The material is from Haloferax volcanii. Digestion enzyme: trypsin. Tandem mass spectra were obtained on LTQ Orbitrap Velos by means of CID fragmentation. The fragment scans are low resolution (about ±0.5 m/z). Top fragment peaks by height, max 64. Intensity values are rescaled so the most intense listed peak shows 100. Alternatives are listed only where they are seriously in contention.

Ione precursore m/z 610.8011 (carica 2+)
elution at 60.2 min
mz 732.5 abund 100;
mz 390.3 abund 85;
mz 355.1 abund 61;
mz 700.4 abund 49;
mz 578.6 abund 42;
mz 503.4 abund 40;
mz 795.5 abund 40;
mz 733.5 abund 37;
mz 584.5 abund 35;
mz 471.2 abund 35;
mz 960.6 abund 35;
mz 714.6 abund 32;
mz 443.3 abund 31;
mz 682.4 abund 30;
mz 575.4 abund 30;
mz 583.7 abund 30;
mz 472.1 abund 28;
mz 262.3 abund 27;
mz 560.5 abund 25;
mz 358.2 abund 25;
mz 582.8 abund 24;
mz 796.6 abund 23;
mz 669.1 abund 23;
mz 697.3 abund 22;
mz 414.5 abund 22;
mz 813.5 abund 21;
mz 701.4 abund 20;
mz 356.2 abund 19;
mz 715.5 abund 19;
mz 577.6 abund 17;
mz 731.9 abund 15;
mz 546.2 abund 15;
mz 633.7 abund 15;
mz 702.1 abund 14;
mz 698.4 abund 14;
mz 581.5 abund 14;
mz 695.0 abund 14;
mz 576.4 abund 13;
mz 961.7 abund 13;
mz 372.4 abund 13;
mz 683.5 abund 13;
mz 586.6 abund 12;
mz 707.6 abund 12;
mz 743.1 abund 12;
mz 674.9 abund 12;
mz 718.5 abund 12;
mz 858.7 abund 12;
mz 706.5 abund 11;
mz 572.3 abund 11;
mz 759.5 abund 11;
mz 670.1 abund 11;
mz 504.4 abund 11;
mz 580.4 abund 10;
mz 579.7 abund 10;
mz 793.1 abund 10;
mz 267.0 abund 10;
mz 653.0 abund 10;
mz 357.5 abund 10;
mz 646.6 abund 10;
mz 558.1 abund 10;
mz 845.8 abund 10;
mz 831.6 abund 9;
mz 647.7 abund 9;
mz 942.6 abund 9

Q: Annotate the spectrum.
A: {"262.3": "y2 +SR", "390.3": "y3 +Q", "503.4": "y4 +L", "732.5": "y6 +QT", "960.6": "y8 +DL", "718.5": "b6", "358.2": "b3-H2O", "471.2": "b4-H2O", "700.4": "b6-H2O", "813.5": "b7-H2O", "942.6": "y8-H2O or b8-NH3", "504.4": "y4 isotope", "733.5": "y6 isotope", "961.7": "y8 isotope"}

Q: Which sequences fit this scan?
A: EMDLQTLQSR
Est. probability: 0.99

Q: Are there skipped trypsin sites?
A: The peptide contains none.

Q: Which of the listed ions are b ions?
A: b6.